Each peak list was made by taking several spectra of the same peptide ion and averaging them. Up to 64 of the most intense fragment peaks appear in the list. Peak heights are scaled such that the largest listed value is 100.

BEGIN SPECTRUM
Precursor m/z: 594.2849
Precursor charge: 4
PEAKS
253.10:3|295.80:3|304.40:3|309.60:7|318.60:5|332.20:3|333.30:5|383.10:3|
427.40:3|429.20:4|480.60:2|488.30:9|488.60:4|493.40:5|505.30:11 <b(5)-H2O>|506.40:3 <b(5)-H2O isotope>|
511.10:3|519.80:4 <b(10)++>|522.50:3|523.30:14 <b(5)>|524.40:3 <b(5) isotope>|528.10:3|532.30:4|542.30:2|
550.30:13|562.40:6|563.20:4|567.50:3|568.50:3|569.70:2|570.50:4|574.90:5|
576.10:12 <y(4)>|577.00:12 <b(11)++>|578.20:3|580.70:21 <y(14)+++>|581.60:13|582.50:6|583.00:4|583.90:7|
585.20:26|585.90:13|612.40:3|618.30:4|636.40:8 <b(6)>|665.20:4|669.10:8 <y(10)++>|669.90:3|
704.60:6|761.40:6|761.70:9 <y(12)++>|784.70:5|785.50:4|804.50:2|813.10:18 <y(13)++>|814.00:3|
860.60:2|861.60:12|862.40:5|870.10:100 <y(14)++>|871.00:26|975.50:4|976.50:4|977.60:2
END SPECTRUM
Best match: HLGQSLNCNANVYMRPWENK
Conf.: 0.99
Also possible: nothing close
Mods: none
Theoretical neutral mass: 2373.1107 Da
Share of listed intensity explained: 44%
Bond coverage: 7 of 19

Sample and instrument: Source species: Rattus norvegicus. Which fragmentation method? CID. MS2 resolution: low (0.5 m/z tolerance).